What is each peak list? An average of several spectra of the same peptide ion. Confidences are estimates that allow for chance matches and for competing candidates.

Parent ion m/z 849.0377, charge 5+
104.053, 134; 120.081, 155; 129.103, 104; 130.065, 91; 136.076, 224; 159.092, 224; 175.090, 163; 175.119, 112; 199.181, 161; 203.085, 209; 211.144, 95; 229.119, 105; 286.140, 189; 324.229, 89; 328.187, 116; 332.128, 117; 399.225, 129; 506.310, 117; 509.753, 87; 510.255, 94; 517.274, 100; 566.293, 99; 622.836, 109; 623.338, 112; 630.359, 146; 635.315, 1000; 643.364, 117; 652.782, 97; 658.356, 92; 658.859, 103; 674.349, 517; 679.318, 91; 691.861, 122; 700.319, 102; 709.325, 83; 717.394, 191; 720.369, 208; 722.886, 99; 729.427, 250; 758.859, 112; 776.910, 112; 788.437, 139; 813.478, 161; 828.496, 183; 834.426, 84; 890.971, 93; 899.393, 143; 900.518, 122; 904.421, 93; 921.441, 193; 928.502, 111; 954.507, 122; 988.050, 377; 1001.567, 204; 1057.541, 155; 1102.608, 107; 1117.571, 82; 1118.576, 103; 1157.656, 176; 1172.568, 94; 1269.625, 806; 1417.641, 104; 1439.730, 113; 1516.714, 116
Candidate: LIAQHVEYYSDQAVSWFTQPVLTTFDKDKIPTWSVK (0.60)
Fragment matches:
  120.081 F immonium
  129.103 y1-H2O
  136.076 Y immonium
  159.092 W immonium
  199.181 a2
  717.394 y6
  954.507 b8
  988.050 y17++
  1102.608 y19++
  1117.571 b9
  1118.576 b9 iso1

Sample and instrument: The biological material was derived from Escherichia coli. Fragmentation: HCD.